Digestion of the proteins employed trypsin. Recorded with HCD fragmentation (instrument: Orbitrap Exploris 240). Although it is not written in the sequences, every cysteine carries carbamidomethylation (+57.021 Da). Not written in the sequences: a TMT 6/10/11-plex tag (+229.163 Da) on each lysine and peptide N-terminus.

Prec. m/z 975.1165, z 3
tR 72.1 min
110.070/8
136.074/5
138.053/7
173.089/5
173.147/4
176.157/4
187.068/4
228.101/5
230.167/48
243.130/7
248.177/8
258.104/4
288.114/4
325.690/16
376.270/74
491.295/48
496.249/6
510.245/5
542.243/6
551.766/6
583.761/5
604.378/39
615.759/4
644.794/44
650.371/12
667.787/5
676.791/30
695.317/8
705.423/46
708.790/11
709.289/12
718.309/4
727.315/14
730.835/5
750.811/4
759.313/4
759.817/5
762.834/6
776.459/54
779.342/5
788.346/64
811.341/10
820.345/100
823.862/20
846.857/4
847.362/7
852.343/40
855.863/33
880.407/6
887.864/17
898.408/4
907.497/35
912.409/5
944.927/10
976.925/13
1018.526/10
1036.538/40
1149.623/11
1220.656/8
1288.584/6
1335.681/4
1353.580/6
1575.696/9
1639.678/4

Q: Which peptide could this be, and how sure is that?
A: ERYM(+15.99)EEM(+15.99)ADTADAIEMATLDK
Posterior probability: 99%
Competing matches: n/a

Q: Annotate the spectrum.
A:
- 136.074: imm Y
- 173.089: internal TA
- 187.068: internal AD
- 230.167: whole tag
- 243.130: internal IE
- 258.104: internal ADA
- 288.114: internal ADT
- 376.270: y1
- 491.295: y2
- 542.243: b6 2+
- 604.378: y3
- 615.759: b7 2+
- 650.371: a3
- 705.423: y4
- 708.790: b9 2+
- 709.289: b9 2+ M+1
- 759.313: b10 2+
- 759.817: b10 2+ M+1
- 776.459: y5
- 852.343: b12 2+
- 887.864: b13 2+
- 907.497: y6
- 1018.526: y7-H2O
- 1036.538: y7
- 1149.623: y8
- 1220.656: y9
- 1335.681: y10
- 1639.678: b12-CH4SO

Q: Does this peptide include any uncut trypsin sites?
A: Yes, 1; the enzyme did not cut after R2.